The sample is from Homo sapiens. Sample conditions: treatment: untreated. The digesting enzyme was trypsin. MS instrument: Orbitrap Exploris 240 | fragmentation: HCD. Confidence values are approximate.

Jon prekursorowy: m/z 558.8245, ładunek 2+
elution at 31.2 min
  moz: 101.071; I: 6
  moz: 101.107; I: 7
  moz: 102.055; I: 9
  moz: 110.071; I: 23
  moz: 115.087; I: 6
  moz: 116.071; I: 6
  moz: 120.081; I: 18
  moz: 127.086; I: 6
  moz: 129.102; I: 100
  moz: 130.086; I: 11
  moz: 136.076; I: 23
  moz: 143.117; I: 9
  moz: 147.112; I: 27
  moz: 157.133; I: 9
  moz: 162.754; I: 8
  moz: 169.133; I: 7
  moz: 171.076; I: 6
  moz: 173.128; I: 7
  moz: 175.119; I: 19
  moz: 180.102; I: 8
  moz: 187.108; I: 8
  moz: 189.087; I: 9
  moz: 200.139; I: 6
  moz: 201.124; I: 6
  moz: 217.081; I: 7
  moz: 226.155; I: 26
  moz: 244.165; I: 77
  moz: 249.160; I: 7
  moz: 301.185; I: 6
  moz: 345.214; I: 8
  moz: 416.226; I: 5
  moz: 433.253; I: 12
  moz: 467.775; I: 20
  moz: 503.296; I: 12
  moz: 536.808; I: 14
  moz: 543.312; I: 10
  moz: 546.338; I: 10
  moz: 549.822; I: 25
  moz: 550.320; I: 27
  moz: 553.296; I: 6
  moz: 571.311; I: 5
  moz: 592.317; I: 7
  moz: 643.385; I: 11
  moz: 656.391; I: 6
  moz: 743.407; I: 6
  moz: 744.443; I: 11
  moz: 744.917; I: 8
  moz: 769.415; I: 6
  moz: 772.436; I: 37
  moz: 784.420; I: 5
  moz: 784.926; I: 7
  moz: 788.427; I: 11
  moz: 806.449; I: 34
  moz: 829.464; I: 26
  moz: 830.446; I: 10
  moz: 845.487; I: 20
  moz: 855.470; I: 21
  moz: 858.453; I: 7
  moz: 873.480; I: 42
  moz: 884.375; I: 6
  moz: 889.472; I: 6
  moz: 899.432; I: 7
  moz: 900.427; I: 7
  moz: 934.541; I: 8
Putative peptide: LYRLPETPK
Conf.: firm
Modified residues: none | Molecular formula: C52H85N13O14 | Calculated monoisotopic mass: 1115.6339 Da | Mass error: +0.5 ppm | Explained intensity: 57% | Bonds covered: 6 of 8 | Protein's organism: Homo sapiens | Measured neutral mass: 1115.634 Da
Marked peaks:
101.11	imm K
102.06	imm E
129.10	y1-H2O
130.09	y1-NH3
136.08	imm Y
147.11	y1
226.16	y2-H2O
244.17	y2
249.16	a2
345.21	y3
416.23	b3-NH3
433.25	b3
546.34	b4
549.82	p-H2O++
550.32	p-NH3++
553.30	y5-H2O
571.31	y5
643.39	b5
744.44	a6
772.44	b6
845.49	a7
855.47	b7-H2O
873.48	b7